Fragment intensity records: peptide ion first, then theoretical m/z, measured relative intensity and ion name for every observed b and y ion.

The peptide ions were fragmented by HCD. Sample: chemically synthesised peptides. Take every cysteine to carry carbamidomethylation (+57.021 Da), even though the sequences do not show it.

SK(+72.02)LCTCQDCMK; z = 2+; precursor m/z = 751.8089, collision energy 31
288.155 ... 999 <b_2>
401.239 ... 370 <b_3>
278.153 ... 59 <y_2>
147.113 ... 54 <y_1>
662.318 ... 12 <b_5>

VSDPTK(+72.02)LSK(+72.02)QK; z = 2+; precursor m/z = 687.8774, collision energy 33
675.404 ... 999 <y_5>
537.314 ... 949 <y_8++>
1073.620 ... 880 <y_8>
562.320 ... 715 <y_4>
147.113 ... 704 <y_1>
976.567 ... 426 <y_7>
875.520 ... 396 <y_6>
275.171 ... 323 <y_2>
1188.647 ... 274 <y_9>
475.287 ... 194 <y_3>
1275.679 ... 177 <y_10>
187.108 ... 166 <b_2>
302.135 ... 148 <b_3>
500.235 ... 134 <b_5>

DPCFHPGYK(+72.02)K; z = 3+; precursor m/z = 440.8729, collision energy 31
332.687 ... 999 <y_5++>
147.113 ... 802 <y_1>
664.366 ... 765 <y_5>
567.314 ... 344 <y_4>
347.229 ... 306 <y_2>
474.751 ... 163 <y_7++>
401.216 ... 162 <y_6++>
213.087 ... 158 <b_2>
510.292 ... 93 <y_3>
801.425 ... 75 <y_6>
948.494 ... 29 <y_7>
811.319 ... 7 <b_7>
255.650 ... 7 <y_3++>

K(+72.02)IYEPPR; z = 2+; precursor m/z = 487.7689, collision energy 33
175.119 ... 999 <y_1>
661.330 ... 857 <y_5>
369.224 ... 692 <y_3>
774.414 ... 166 <y_6>
314.207 ... 152 <b_2>
498.267 ... 103 <y_4>
272.172 ... 92 <y_2>
477.271 ... 37 <b_3>

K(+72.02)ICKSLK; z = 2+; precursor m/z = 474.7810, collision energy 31
260.197 ... 999 <y_2>
147.113 ... 784 <y_1>
314.207 ... 252 <b_2>
347.229 ... 17 <y_3>
689.365 ... 10 <b_5>
401.728 ... 10 <b_6++>
802.449 ... 9 <b_6>
602.333 ... 9 <b_4>
318.181 ... 8 <y_5++>
474.238 ... 7 <b_3>

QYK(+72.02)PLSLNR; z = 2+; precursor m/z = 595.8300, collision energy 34
699.415 ... 999 <y_6>
899.531 ... 199 <y_7>
489.278 ... 134 <y_4>
175.119 ... 107 <y_1>
492.245 ... 88 <b_3>
602.362 ... 86 <y_5>
292.129 ... 67 <b_2>
350.211 ... 47 <y_6++>
450.269 ... 30 <y_7++>
402.246 ... 27 <y_3>
1062.594 ... 21 <y_8>
289.162 ... 20 <y_2>

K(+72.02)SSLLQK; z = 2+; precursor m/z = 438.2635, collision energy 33
147.113 ... 999 <y_1>
375.187 ... 264 <b_3>
288.155 ... 260 <b_2>
675.404 ... 164 <y_6>
275.171 ... 150 <y_2>
588.372 ... 94 <y_5>
388.255 ... 62 <y_3>
501.340 ... 54 <y_4>
488.271 ... 53 <b_4>

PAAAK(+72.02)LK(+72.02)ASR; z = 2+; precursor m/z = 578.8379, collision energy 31
988.579 ... 999 <y_8>
169.097 ... 932 <b_2>
175.119 ... 878 <y_1>
240.134 ... 831 <b_3>
646.388 ... 744 <y_5>
1059.616 ... 582 <y_9>
917.541 ... 544 <y_7>
846.504 ... 499 <y_6>
533.304 ... 438 <y_4>
311.171 ... 380 <b_4>
333.188 ... 294 <y_3>
511.287 ... 192 <b_5>
423.756 ... 68 <y_6++>
624.372 ... 61 <b_6>
494.793 ... 57 <y_8++>
459.274 ... 39 <y_7++>
824.488 ... 15 <b_7>
895.525 ... 7 <b_8>

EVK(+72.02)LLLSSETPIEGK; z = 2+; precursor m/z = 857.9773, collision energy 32
543.314 ... 999 <y_5>
429.234 ... 620 <b_3>
947.468 ... 586 <y_9>
1060.552 ... 440 <y_10>
542.318 ... 353 <b_4>
1173.636 ... 350 <y_11>
147.113 ... 309 <y_1>
333.177 ... 300 <y_3>
1286.720 ... 293 <y_12>
229.118 ... 243 <b_2>
655.403 ... 208 <b_5>
860.436 ... 203 <y_8>
204.134 ... 202 <y_2>
428.263 ... 184 <b_7++>
644.361 ... 179 <y_6>
773.404 ... 102 <y_7>
768.487 ... 37 <b_6>
743.922 ... 36 <y_13++>
474.238 ... 23 <y_9++>
635.350 ... 16 <b_11++>
855.519 ... 7 <b_7>
1486.836 ... 5 <y_13>

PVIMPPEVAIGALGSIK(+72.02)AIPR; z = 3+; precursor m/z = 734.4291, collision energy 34
913.547 ... 999 <y_8>
272.172 ... 501 <y_2>
1154.689 ... 382 <y_11>
934.507 ... 366 <b_9>
656.409 ... 311 <y_5>
764.401 ... 286 <b_7>
856.525 ... 231 <y_7>
175.119 ... 226 <y_1>
197.128 ... 213 <b_2>
1026.631 ... 178 <y_9>
863.470 ... 167 <b_8>
456.293 ... 166 <y_4>
310.213 ... 155 <b_3>
385.250 ... 120 <y_6++>
385.256 ... 120 <y_3>
1175.649 ... 117 <b_12>
769.493 ... 94 <y_6>
1097.668 ... 93 <y_10>
441.253 ... 88 <b_4>
881.017 ... 67 <y_17++>

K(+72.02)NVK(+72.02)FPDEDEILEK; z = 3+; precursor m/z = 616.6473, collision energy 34
544.261 ... 999 <y_9++>
990.463 ... 592 <y_8>
1087.515 ... 288 <y_9>
147.113 ... 256 <y_1>
617.796 ... 212 <y_10++>
875.436 ... 162 <y_7>
389.239 ... 100 <y_3>
746.393 ... 71 <y_6>
276.155 ... 68 <y_2>
631.366 ... 58 <y_5>
502.324 ... 52 <y_4>

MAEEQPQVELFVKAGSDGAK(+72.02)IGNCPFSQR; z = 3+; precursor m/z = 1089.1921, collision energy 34
634.331 ... 999 <y_5>
175.119 ... 430 <y_1>
390.210 ... 425 <y_3>
965.426 ... 334 <y_8>
1406.685 ... 170 <y_12>
303.178 ... 133 <y_2>
1665.765 ... 81 <y_15>

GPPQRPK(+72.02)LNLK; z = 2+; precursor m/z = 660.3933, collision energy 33
1165.705 ... 999 <y_9>
1060.590 ... 702 <b_9>
147.113 ... 511 <y_1>
155.081 ... 467 <b_2>
1173.674 ... 361 <b_10>
260.197 ... 324 <y_2>
946.547 ... 303 <b_8>
530.799 ... 297 <b_9++>
536.294 ... 247 <b_5>
374.240 ... 209 <y_3>
631.883 ... 208 <y_10++>
587.341 ... 175 <b_10++>
784.493 ... 142 <y_6>
1068.652 ... 131 <y_8>
833.463 ... 109 <b_7>
583.356 ... 90 <y_9++>
940.594 ... 89 <y_7>
473.777 ... 80 <b_8++>
487.324 ... 70 <y_4>
417.235 ... 48 <b_7++>
252.134 ... 45 <b_3>
380.193 ... 28 <b_4>